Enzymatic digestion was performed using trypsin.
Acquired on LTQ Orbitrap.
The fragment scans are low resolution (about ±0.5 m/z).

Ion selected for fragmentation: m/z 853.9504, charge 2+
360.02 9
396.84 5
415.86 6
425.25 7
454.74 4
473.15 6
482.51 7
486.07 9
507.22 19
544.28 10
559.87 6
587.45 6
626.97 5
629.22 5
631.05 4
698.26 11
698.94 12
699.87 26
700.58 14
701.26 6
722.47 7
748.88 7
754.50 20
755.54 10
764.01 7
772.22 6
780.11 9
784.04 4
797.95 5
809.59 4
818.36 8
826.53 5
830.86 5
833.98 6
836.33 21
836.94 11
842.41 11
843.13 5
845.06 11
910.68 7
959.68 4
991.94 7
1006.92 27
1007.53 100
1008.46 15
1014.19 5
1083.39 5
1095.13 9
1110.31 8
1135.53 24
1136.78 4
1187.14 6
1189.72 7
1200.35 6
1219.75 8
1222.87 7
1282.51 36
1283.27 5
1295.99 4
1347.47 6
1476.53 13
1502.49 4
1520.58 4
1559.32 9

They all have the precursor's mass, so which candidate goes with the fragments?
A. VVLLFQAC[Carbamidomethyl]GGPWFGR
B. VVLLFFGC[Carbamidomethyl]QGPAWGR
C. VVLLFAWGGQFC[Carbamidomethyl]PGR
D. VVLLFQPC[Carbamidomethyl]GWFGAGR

D.

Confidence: 0.99
Explained peaks:
- y4+, 360.02
- y5+, 507.22
- y9+, 1007.53
- y10+, 1135.53
- y11+, 1282.51
- y12++, 698.26
- b4+, 425.25
- b6+, 700.58
- a5+, 544.28
- precursor-H2O++, 845.06
- y9+ isotope, 1008.46